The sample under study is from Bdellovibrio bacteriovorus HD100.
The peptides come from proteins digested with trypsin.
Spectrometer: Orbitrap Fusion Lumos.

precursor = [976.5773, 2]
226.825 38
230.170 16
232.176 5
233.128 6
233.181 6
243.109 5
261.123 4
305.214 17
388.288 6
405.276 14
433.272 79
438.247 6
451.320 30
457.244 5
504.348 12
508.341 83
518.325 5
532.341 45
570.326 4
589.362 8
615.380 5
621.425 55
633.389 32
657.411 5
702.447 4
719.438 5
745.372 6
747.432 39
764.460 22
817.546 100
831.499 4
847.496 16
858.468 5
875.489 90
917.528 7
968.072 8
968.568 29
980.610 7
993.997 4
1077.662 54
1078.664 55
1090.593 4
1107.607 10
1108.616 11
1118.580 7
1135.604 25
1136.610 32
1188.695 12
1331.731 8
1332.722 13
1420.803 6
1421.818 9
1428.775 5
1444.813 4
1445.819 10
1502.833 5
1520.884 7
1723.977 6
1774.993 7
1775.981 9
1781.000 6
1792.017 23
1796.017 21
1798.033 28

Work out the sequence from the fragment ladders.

The 2+ precursor ion, m/z 976.5773, has neutral mass 1951.140 Da.

y series, C-terminal residue first, counted from water plus a proton (19.018):
y1 451.320: +432.302 = K(+304.21)
y2 508.341: +57.021 = G
y3 621.425: +113.084 = L/I
y5 817.546: +196.121 = a gap consistent with P + V
y6 980.610: +163.064 = Y
y7 1077.662: +97.052 = P
y(n) 1420.803: +343.141 = unidentified residues
Intact peptide (MH+) less the final y ion: 531.34 = a gap consistent with A + R, or L/I + N, or Q + V, after taking off the terminal +304.21

b ions read from the N-terminal end; the starting point is a proton (1.007):
b1 433.272: +432.265 = Q with the terminal +304.21
b2 532.341: +99.069 = V
b3 633.389: +101.048 = T
b4 747.432: +114.043 = N
b5 875.489: +128.057 = Q
b7 1135.604: +260.115 = a gap consistent with L/I + M(+15.99), or P + Y
b9 1331.731: +196.127 = a gap consistent with P + V
b10 1444.813: +113.082 = L/I
Gap between the last b ion and the whole peptide (MH+, less water): 489.32 = a gap consistent with G + K(+304.21)

Putting the steps together: [TMTpro]-QVTNQPY[196.127]LGK[TMTpro]. This is not a full sequence. Leu and Ile weigh the same, so both are written L.

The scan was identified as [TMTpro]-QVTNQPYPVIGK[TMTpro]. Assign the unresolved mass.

Gap 196.127 -> PV (196.121)
Total: 1951.139 Da calculated, 1951.140 Da from the precursor.

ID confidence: 99%
Fragment assignments:
233.128 internal PY-CO
243.109 internal NQ
261.123 internal PY
305.214 tag ion
405.276 a1
433.272 b1
451.320 y1
457.244 internal PYPV
504.348 a2
508.341 y2
532.341 b2
570.326 internal PYPVI
615.380 b3-H2O
621.425 y3
633.389 b3
719.438 a4
747.432 b4
817.546 y5
847.496 a5
858.468 b5-NH3
875.489 b5
968.072 precursor-NH3++
980.610 y6
1077.662 y7
1078.664 y7 M+1
1107.607 a7
1108.616 a7 M+1
1118.580 b7-NH3
1135.604 b7
1136.610 b7 M+1
1188.695 y8-NH3
1331.731 b9
1420.803 y10
1421.818 y10 M+1
1444.813 b10